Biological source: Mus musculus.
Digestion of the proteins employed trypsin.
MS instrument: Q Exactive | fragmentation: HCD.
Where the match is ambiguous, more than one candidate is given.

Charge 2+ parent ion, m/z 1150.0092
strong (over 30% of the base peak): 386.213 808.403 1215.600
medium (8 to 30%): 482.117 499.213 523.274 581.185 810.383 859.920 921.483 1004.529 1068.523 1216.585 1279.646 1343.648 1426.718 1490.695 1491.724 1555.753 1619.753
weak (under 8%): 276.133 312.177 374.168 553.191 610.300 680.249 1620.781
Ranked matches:
- DNTC[Trioxidation]VVEFQFM[Oxidation]LPTSHPNR 85%
- something unlisted 15%
Calculated mass: 2298.0045 Da | Matched intensity: 87% | Cleavages seen: 12 of 18 | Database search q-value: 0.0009 | From protein: Acetyl-CoA carboxylase 1 (Acaca, Q5SWU9) | Position in protein: 1172-1190 | Residues whose order the peaks leave open: D1-C4, P13-T14, P17-R19
Annotation:
276.133  internal FQ
386.213  y3
482.117  b4
523.274  y4
553.191  a5
581.185  b5
610.300  y5
680.249  b6
808.403  y7
810.383  y13^2+
859.920  y14^2+
921.483  y8
1004.529  y9-64
1068.523  y9
1215.600  y10
1279.646  y11-64
1343.648  y11
1426.718  y12-64
1490.695  y12
1555.753  y13-64
1619.753  y13